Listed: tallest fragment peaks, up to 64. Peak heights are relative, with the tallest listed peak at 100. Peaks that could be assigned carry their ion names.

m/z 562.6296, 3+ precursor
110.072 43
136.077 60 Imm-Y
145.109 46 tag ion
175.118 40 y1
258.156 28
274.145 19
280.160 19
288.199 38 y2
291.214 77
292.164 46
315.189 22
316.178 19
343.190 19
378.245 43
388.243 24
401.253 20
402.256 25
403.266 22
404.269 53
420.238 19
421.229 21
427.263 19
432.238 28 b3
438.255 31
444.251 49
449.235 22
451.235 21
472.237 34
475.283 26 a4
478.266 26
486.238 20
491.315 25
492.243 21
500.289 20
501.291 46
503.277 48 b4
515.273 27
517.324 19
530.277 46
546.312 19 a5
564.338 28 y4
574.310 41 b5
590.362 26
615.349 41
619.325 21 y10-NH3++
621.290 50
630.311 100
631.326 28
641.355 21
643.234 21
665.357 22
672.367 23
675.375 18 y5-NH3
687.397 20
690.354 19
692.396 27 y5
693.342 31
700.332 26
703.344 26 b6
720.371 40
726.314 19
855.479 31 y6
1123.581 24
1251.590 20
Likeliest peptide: [iTRAQ4plex]-MVGAAEQYQYILR
How sure: 99%
Calculated monoisotopic mass: 1684.8729 Da
Mass error: -3.5 ppm
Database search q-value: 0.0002

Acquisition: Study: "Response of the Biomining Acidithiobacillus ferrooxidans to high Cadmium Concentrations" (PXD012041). The analysed material came from Acidithiobacillus ferrooxidans ATCC 53993. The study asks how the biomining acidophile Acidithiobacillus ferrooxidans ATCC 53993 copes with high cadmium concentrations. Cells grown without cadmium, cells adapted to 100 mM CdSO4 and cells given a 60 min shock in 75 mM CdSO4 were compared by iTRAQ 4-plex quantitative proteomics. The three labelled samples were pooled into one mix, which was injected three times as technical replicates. Sample conditions: strain: ATCC 53993; material: cells; itraq mix: control (114), adapted to 100 mM CdSO4 (115), 60 min shock in 75 mM CdSO4 (116). The sample was digested using trypsin. Measurements were performed with TripleTOF 5600 as the instrument.